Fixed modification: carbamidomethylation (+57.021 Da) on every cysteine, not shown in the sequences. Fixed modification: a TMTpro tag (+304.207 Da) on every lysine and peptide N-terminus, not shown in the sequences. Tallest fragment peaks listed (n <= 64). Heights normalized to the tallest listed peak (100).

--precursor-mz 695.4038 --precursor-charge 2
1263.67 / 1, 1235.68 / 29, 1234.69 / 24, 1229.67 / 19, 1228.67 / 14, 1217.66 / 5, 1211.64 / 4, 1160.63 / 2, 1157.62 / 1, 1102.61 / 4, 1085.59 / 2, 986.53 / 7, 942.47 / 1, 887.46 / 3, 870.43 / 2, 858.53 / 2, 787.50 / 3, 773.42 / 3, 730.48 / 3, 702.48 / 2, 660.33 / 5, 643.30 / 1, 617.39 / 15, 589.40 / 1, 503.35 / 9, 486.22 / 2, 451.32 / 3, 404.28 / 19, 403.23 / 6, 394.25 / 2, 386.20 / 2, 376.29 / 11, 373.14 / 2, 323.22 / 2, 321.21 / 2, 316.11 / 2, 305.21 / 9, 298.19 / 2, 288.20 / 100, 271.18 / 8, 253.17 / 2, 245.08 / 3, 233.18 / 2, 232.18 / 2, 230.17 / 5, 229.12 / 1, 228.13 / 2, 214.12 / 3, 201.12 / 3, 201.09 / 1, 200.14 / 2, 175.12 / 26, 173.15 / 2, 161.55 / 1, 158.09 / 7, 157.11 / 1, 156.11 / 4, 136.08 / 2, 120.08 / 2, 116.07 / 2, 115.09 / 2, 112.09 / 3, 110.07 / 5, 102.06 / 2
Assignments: y1 +R at 175.12, y2 +L at 288.20, y3 +D at 403.23, y6 +GAE at 660.33, y7 +I at 773.42, y8 +N at 887.46, y9 +V at 986.53, b1 +V at 404.28, b2 +V at 503.35, b3 +N at 617.39, b4 +I at 730.48, b5 +G at 787.50, b6 +A at 858.53, b8 +ED at 1102.61, y1-H2O at 157.11, y1-NH3 at 158.09, y2-NH3 at 271.18, y3-NH3 at 386.20, y6-NH3 at 643.30, y8-NH3 at 870.43, a1 at 376.29, a3 at 589.40, a4 at 702.48, internal NI-CO at 200.14, internal AE at 201.09, internal DL-CO at 201.12, internal VN at 214.12, internal NI at 228.13, internal DL at 229.12, internal ED at 245.08, internal AED at 316.11, internal GAED at 373.14, immonium E at 102.06, immonium R-NH3 at 112.09, tag ion at 305.21
Call: VVNIGAEDLR (almost certain, 99%)
PTMs: only the fixed ones | Precursor error: -1.3 ppm | Backbone bonds with an ion: 9 of 9 | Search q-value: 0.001 | Measured neutral mass: 1388.793 Da | Stretches of unproven order: none

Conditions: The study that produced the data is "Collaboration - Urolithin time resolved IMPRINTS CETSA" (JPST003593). Sample from Homo sapiens. Time-resolved IMPRINTS-CETSA was used to profile changes in protein thermal stability and abundance in HEK293 cells treated with urolithin. Cells from three biological replicates treated with DMSO or urolithin for 30 min, 2 h, 6 h and 12 h were heated and multiplexed with TMT16 labels, and each multiplex was fractionated before LC-MS. Sample details: strain: HEK293; material: cells; fraction: 8. enzyme=trypsin. The instrument was Q Exactive, and the fragmentation method was HCD.